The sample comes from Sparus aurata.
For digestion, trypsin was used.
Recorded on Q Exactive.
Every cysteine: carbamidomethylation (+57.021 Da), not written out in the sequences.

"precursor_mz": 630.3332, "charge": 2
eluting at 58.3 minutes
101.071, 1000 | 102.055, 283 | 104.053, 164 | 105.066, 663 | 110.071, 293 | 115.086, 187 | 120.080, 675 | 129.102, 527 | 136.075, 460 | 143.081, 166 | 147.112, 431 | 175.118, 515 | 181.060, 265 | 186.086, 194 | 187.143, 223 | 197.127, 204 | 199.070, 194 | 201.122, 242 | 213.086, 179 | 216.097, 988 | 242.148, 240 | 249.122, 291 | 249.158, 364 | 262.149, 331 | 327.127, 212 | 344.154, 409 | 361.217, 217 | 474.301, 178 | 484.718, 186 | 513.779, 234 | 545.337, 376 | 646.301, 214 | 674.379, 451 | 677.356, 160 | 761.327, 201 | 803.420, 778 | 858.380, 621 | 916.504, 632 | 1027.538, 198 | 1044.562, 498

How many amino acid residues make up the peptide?
11 residues.

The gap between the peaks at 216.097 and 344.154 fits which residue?
The two peaks differ by 128.057; this matches glutamine (Q), residue mass 128.059.

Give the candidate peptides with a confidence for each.
1. SQQLEEALVSR 0.99

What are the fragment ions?
101.071 -> imm. Q, 102.055 -> imm. E, 175.118 -> y(1), 199.070 -> b(2)-NH3, 216.097 -> b(2), 242.148 -> internal QL, 262.149 -> y(2), 327.127 -> b(3)-NH3, 344.154 -> b(3), 361.217 -> y(3), 474.301 -> y(4), 513.779 -> y(9)-H2O++, 545.337 -> y(5), 674.379 -> y(6), 803.420 -> y(7), 916.504 -> y(8), 1027.538 -> y(9)-NH3, 1044.562 -> y(9)

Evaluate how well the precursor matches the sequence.
The theoretical m/z is 630.3331, which gives an error of +0.1 ppm.